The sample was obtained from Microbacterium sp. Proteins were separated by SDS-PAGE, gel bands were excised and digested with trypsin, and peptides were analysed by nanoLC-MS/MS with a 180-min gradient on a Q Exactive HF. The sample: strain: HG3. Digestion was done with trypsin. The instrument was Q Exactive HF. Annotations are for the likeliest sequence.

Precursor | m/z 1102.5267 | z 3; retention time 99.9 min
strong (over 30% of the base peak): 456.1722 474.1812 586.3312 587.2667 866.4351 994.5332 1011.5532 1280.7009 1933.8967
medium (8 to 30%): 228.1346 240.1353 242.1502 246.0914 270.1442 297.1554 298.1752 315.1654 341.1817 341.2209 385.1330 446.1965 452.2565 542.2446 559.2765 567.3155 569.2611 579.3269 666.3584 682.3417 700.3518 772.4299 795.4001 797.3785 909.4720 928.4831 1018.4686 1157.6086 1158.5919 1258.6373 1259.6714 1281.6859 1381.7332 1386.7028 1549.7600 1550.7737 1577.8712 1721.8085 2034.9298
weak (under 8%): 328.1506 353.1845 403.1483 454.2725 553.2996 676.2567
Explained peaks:
228.13  int(LN)
242.15  int(GAL)
246.09  int(MN)
297.16  int(NVT-18)
298.18  int(VTP)
315.17  int(NVT)
341.22  int(LLN)
385.13  b4-18
403.15  b4
456.17  b5-18
474.18  b5
559.28  a6
569.26  b6-18
579.33  y5
587.27  b6
666.36  y6
676.26  int(PDGDYQ)
682.34  b7-18
700.35  b7
795.40  y7
797.38  b8-17
866.44  y8
909.47  b9-18
994.53  y9
1157.61  y10
1258.64  y11
1386.70  y12
1549.76  y13
1550.77  y13+i
1721.81  y15
1933.90  y17
2034.93  y18
Proposed peptide: DTEGALLNLMNVTPDGDYQTYKAESGAYIR
ID confidence: 99%
PTMs: none
Molecular formula: C143H221N37O51S
Precursor neutral mass: 3304.558 Da
Stretches of unproven order: D1-G4, N8-V12, P14-D15, G16-D17, G26-R30